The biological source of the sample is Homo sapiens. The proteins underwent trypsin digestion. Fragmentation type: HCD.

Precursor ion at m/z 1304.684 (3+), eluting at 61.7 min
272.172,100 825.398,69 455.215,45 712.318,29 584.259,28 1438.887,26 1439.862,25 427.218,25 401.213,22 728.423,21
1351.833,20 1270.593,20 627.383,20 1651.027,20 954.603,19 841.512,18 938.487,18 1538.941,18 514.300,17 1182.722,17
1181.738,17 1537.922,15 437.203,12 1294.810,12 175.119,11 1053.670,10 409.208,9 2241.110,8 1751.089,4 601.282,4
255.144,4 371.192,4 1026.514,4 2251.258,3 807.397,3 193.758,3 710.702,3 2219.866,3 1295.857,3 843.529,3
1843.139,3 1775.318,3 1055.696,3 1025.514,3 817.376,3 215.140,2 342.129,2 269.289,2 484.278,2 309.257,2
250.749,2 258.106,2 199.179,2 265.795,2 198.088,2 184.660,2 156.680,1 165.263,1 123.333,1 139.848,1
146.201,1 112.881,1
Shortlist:
1. [Gln->pyro-Glu]-QETIEQLLSNMFEGEQSQSVIVSGIQVLLTLLEPR - 0.99
PTMs: cyclisation to pyroglutamate on the N-terminus | Protein match: Serine/threonine-protein phosphatase 6 regulatory subunit 1 (PPP6R1, Q9UPN7) | Residues: 245-279 | Species: Homo sapiens | Precursor neutral mass: 3911.030 Da | Order taken from the database: Q1-T3, N10-M11, F12-V20
Fragment annotation: y_1 at 175.119 | y_2 at 272.172 | y_3 at 401.213 | y_4 at 514.300 | y_5 at 627.383 | y_6 at 728.423 | y_7 at 841.512 | y_8 at 954.603 | y_9 at 1053.670 | y_10 at 1181.738 | y_11 at 1294.810 | y_12 at 1351.833 | y_13 at 1438.887 | y_14 at 1537.922 | y_15 at 1651.027 | b_3 at 342.129 | b_4 at 455.215 | b_5 at 584.259 | b_6 at 712.318 | b_7 at 825.398 | b_8 at 938.487 | b_9 at 1025.514 | b_11 at 1270.593 | y_2-17 at 255.144 | b_4-18 at 437.203 | b_7-18 at 807.397 | a_4 at 427.218 | TI internal at 215.140 | EQ internal at 258.106 | IEQ internal at 371.192 | IEQL internal at 484.278